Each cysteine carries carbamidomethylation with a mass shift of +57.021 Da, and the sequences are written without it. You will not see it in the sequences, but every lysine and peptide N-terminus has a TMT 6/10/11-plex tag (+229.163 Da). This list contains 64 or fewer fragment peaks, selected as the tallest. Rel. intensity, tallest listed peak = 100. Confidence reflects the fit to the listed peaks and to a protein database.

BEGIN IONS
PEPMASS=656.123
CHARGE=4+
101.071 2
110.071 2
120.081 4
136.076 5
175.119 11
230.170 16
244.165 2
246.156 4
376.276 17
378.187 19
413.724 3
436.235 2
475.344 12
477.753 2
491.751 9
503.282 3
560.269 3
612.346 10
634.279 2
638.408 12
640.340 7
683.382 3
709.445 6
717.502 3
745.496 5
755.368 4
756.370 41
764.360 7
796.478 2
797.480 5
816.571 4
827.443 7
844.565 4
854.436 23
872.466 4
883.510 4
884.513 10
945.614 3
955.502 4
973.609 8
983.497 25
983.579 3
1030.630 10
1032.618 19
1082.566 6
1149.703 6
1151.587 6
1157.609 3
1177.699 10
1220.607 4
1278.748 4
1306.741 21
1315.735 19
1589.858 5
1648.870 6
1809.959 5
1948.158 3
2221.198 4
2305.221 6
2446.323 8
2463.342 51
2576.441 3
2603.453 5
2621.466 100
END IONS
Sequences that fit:
1) KGTVEGFEPADNKCLLR, probability 99%
Chemical formula: C107[13C]12H196N27[15N]3O33S; Calculated monoisotopic mass: 2620.4615 Da; Matched intensity: 42%; Backbone bonds with an ion: 9 of 16; Measured neutral mass: 2620.463 Da
Explained peaks:
175.12 → y(1)+
1032.62 → y(6)+
1315.74 → y(9)+
1648.87 → y(12)+
745.50 → b(3)+
844.57 → b(4)+
973.61 → b(5)+
1030.63 → b(6)+
1177.70 → b(7)+
1306.74 → b(8)+
1589.86 → b(11)+
2221.20 → b(14)+
717.50 → a(3)+
816.57 → a(4)+
945.61 → a(5)+
1149.70 → a(7)+
1278.75 → a(8)+
2621.47 → precursor+
120.08 → immonium F
230.17 → whole tag

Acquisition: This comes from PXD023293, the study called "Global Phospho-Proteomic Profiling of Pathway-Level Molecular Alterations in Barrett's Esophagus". Sample organism: Homo sapiens. The sample: material: esophageal biopsy; multiplexed: Barrett's esophagus, paired adjacent normal and non-Barrett's control biopsies. Proteins were cut into peptides with trypsin. Acquisition instrument: Q Exactive HF-X. Multiply charged fragments may be listed at their singly charged m/z, since the data were charge-deconvoluted.